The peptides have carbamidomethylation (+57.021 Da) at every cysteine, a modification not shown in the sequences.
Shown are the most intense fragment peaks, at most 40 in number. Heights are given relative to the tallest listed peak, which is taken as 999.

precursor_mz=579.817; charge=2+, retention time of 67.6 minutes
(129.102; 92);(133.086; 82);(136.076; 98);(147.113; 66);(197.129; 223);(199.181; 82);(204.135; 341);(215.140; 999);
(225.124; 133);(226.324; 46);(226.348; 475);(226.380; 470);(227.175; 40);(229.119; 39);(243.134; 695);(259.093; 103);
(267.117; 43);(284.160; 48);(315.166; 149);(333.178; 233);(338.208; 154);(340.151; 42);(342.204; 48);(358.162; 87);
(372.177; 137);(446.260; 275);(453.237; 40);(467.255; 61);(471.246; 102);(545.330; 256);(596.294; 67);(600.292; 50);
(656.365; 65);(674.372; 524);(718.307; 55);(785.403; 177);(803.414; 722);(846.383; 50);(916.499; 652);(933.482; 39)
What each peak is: 129.102 -> y1-H2O, 147.113 -> y1, 199.181 -> internal-LL-CO, 204.135 -> y2, 215.140 -> a2, 225.124 -> b2-H2O, 227.175 -> internal-LL, 229.119 -> internal-EV, 243.134 -> b2, 259.093 -> internal-EE, 315.166 -> y3-H2O, 333.178 -> y3, 338.208 -> b3-H2O, 340.151 -> internal-EEV-H2O, 342.204 -> internal-EVL, 358.162 -> internal-EEV, 372.177 -> internal-LEE, 446.260 -> y4, 467.255 -> b4-H2O, 471.246 -> internal-LEEV, 545.330 -> y5, 596.294 -> b5-H2O, 656.365 -> y6-H2O, 674.372 -> y6, 785.403 -> y7-H2O, 803.414 -> y7, 916.499 -> y8
Ranked matches:
1. ELLEEVLEGK (0.99)
Modifications: none | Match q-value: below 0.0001 | Source protein: Cingulin (CGN, Q9P2M7) | Position in protein: 474-483 | Observed mass: 1157.619 Da | Order taken from the database: E1-L2

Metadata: Species of origin: Homo sapiens. Sample details: strain: MCF7; material: cells; extract: pan-14-3-3 immunoprecipitation. Proteins were cut into peptides with trypsin. MS2 spectra: HCD, acquired on Orbitrap Exploris 480.